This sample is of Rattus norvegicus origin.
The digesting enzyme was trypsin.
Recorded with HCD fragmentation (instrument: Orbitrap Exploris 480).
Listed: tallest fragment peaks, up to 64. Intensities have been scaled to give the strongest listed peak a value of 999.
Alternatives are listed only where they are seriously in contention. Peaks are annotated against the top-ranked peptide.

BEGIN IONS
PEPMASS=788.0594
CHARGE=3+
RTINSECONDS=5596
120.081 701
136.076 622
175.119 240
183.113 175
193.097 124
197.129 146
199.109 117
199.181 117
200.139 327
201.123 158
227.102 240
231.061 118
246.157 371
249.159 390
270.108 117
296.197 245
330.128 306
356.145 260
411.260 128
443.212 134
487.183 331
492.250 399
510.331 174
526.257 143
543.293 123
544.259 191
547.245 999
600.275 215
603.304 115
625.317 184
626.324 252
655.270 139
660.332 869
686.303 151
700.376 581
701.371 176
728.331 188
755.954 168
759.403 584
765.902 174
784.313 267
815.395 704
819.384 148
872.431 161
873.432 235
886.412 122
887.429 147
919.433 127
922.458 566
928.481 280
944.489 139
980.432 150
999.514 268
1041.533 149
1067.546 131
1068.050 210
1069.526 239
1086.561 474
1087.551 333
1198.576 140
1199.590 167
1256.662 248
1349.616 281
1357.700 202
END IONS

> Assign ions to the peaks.
120.081 → immonium F
136.076 → immonium Y
175.119 → y_1+
183.113 → b_2-H2O+
201.123 → b_2+
246.157 → y_2+
296.197 → b_3-H2O+
411.260 → b_4+
510.331 → b_5+
526.257 → y_9-H2O++
547.245 → y_5+
655.270 → internal PDQEGQ
660.332 → y_6+
759.403 → y_7+
922.458 → y_8+
1069.526 → y_9+
1198.576 → y_10+
1199.590 → y_10+ isotope

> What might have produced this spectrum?
VTLPVPDQEGQEFYVLGEDAR (almost certain, 99%)

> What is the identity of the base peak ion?
The peak at m/z 547.245 is y_5+: the last 5 residues (GEDAR), charge 1+.

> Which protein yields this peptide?
UBX domain protein 6 (Ubxn6, A0A0G2K012), residues 309 to 329.

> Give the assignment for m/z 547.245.
You are looking at y_5+ at m/z 547.245, which corresponds to the last 5 residues (GEDAR), charge 1+.

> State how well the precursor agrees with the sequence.
By calculation the m/z is 788.0569, which means an error of +3.2 ppm.